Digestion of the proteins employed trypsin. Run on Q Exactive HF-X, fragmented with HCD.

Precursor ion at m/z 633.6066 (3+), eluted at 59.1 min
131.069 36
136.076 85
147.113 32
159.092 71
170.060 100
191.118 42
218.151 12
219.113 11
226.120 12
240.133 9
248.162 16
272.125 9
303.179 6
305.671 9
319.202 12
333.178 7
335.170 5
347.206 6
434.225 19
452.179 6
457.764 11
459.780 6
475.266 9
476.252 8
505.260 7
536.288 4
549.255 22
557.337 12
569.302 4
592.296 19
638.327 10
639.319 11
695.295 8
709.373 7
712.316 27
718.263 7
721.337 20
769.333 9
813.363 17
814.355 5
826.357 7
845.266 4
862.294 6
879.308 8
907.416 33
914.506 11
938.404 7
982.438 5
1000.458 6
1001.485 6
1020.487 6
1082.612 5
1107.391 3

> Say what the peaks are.
y1 +K: 147.113
y2 +A: 218.151
y3 +D: 333.178
y5 +TA: 505.260
y6 +S: 592.296
y7 +E: 721.337
y8 +W: 907.416
y9 +I: 1020.487
b7: 879.308
y12-NH3(2+): 712.316
y13-H2O(2+): 769.333
b7-NH3: 862.294
immonium Y: 136.076
immonium W: 159.092

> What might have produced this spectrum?
  NNDDEQYIWESTADAK - almost certain, 98%

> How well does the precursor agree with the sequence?
The calculated m/z equals 633.6061; accordingly, the error equals +0.7 ppm.

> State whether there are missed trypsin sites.
No missed sites.

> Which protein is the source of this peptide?
Endoplasmin, putative (PF3D7_1222300, Q8I0V4), residues 210 to 225.